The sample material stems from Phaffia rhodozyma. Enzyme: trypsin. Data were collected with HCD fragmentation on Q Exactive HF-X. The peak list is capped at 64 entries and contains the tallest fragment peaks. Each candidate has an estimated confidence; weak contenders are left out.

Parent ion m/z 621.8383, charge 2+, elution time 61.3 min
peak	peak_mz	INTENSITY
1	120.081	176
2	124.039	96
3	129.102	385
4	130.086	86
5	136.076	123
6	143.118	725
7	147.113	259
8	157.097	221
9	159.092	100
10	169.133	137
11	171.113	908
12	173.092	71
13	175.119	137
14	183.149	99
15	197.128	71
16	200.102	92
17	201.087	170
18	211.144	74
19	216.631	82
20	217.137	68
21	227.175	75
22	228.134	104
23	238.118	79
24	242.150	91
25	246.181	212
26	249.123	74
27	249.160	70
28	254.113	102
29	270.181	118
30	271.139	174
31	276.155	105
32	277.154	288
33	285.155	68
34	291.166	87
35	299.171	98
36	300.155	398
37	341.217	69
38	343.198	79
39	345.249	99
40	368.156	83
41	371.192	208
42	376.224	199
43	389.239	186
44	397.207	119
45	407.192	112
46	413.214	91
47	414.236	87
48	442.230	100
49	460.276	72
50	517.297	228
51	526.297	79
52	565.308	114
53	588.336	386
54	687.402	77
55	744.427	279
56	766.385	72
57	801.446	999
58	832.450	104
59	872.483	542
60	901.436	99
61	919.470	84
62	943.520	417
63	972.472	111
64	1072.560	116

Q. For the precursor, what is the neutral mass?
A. The calculation (m/z − 1.00728) × 2 returns 1241.662 Da.

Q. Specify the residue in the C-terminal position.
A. Lysine (K).

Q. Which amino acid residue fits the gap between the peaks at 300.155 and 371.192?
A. The peaks are 71.037 apart, matching alanine (A) with residue mass 71.037.

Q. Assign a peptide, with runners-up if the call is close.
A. GLEAAGGVAGALEK
Conf.: very high

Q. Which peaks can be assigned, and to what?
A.
| m/z | ion |
|---|---|
| 129.102 | y1-H2O |
| 130.086 | y1-NH3 |
| 143.118 | a2 |
| 147.113 | y1 |
| 157.097 | internal GV |
| 171.113 | b2 |
| 173.092 | internal EA-CO |
| 200.102 | internal AAG |
| 201.087 | internal EA |
| 228.134 | internal GVA |
| 242.150 | internal GAL |
| 276.155 | y2 |
| 285.155 | internal AGGV |
| 299.171 | internal VAGA |
| 300.155 | b3 |
| 343.198 | a4 |
| 371.192 | b4 |
| 389.239 | y3 |
| 414.236 | a5 |
| 442.230 | b5 |
| 460.276 | y4 |
| 517.297 | y5 |
| 588.336 | y6 |
| 687.402 | y7 |
| 744.427 | y8 |
| 801.446 | y9 |
| 872.483 | y10 |
| 943.520 | y11 |
| 1072.560 | y12 |

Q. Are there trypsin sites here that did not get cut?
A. It has none.

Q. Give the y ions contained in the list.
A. y1, y2, y3, y4, y5, y6, y7, y8, y9, y10, y11 and y12.